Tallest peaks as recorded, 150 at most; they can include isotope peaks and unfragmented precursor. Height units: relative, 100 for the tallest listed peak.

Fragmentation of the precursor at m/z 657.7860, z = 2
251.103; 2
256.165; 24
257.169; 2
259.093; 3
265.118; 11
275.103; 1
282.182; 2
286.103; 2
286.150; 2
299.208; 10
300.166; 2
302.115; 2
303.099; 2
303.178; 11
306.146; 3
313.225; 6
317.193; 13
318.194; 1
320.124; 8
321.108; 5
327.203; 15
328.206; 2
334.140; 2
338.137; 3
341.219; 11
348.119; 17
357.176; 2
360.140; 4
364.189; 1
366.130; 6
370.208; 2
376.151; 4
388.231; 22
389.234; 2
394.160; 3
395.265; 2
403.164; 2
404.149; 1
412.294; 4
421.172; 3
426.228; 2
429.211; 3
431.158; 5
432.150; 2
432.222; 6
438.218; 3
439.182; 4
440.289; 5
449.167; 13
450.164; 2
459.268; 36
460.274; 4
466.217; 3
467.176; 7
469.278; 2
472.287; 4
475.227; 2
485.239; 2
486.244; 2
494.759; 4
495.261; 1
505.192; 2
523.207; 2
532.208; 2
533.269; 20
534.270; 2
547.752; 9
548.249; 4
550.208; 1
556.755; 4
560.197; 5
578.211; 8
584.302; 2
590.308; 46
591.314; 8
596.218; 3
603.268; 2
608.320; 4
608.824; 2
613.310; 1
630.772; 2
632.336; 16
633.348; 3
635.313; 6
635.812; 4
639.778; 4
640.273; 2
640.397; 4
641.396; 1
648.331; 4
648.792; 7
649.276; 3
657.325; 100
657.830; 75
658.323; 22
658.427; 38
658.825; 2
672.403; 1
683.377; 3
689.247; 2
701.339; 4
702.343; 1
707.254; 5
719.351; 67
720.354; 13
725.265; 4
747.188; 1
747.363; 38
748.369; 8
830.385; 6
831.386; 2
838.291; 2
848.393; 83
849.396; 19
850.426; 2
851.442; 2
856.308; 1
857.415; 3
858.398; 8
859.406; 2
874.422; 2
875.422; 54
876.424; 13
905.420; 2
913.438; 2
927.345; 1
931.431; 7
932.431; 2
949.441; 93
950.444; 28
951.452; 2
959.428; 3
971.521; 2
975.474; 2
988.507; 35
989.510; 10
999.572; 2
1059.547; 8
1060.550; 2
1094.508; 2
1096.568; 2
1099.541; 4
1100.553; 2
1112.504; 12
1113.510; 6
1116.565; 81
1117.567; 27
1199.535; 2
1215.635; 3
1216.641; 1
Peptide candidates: {"N(+0.98)SYTEEMAAAAR": "almost certain, 99%"}
Formula: C53H83N15O22S; Mass error: +1.3 ppm; Bond coverage: 9 of 11; Source protein: 2-oxoisovalerate dehydrogenase subunit alpha (MXAN_4564, Q1D3P1); Protein's organism: Myxococcus xanthus; Stretches of unproven order: A10-R12
Peak identities: y9 (949.441), y8 (848.393), y7 (719.351), y6 (590.308), y5 (459.268), y9 M+1 (950.444), y4 (388.231), y8 M+1 (849.396), b3-H2O (348.119), y7 M+1 (720.354), y3 (317.193), b4-H2O (449.167), y10 (1112.504), internal YT (265.118), y10-H2O++ (547.752), y6 M+1 (591.314), b5-H2O (578.211), b4 (467.176), y9-H2O (931.431), y8-H2O (830.385), b3 (366.130), y10 M+1 (1113.510), b6-H2O (707.254), internal YTE-H2O (376.151), b6 (725.265), y5 M+1 (460.274), y10-H2O++ M+1 (548.249), a4 (439.182), internal TEE (360.140), y7-H2O (701.339), y10++ (556.755), y9-H2O++ (466.217), b5 (596.218), internal EE (259.093), prec-NH3++ (649.276), internal YTE (394.160), a3 (338.137), y4 M+1 (389.234), internal YTEE (523.207), y9++ (475.227), internal EMAA (403.164), y9-H2O M+1 (932.431), y9 M+2 (951.452), b7-H2O (838.291), y11 (1199.535), y3-NH3 (300.166), y8-H2O M+1 (831.386), internal SY (251.103), b8 (927.345), b7 (856.308), y7-H2O M+1 (702.343), y3 M+1 (318.194)

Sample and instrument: The sample under study is from Myxococcus xanthus DK 1622. Sample details: strain: DK1622 background; material: cells. Proteolytic enzyme: trypsin. How were the spectra acquired? On Orbitrap Exploris 480, using HCD.